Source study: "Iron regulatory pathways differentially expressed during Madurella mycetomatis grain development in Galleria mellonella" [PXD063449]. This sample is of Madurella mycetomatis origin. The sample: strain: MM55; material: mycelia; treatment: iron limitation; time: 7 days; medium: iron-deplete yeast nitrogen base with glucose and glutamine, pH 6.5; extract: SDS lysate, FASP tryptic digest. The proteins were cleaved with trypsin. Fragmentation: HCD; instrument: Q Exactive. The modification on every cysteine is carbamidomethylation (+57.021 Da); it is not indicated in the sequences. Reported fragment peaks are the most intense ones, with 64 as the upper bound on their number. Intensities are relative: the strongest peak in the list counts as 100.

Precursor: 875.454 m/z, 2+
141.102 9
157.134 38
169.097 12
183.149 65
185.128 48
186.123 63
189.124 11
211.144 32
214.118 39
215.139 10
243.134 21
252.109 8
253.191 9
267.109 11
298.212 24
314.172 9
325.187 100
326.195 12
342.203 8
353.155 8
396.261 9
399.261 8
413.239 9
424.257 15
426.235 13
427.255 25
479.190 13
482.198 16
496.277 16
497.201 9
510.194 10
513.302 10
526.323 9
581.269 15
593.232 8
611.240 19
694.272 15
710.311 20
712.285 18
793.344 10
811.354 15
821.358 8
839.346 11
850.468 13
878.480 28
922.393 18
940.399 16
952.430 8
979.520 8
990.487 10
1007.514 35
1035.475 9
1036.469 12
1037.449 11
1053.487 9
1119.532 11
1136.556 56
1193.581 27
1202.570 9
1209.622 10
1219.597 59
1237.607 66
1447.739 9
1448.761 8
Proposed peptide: ALIEVTNHEETPINVA, probability 99%
Molecular formula: C76H124N20O27 | Calculated monoisotopic mass: 1748.8945 Da | Explained intensity: 51% | Bond coverage: 10 of 15 | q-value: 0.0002 | Measured neutral mass: 1748.893 Da | Cleavage: one end was not made by the enzyme | Stretches of unproven order: A1-L2, T6-H8, P12-I13, V15-A16
Labelled peaks:
- 189.124: y2
- 513.302: y5
- 185.128: b2
- 298.212: b3
- 427.255: b4
- 526.323: b5
- 878.480: b8
- 1007.514: b9
- 1136.556: b10
- 1237.607: b11
- 1447.739: b13
- 496.277: y5-NH3
- 990.487: b9-NH3
- 1119.532: b10-NH3
- 1219.597: b11-H2O
- 157.134: a2
- 399.261: a4
- 979.520: a9
- 325.187: internal-PIN
- 342.203: internal-IEV
- 353.155: internal-TNH
- 424.257: internal-PINV
- 426.235: internal-TPIN
- 482.198: internal-TNHE
- 497.201: internal-HEET
- 510.194: internal-NHEE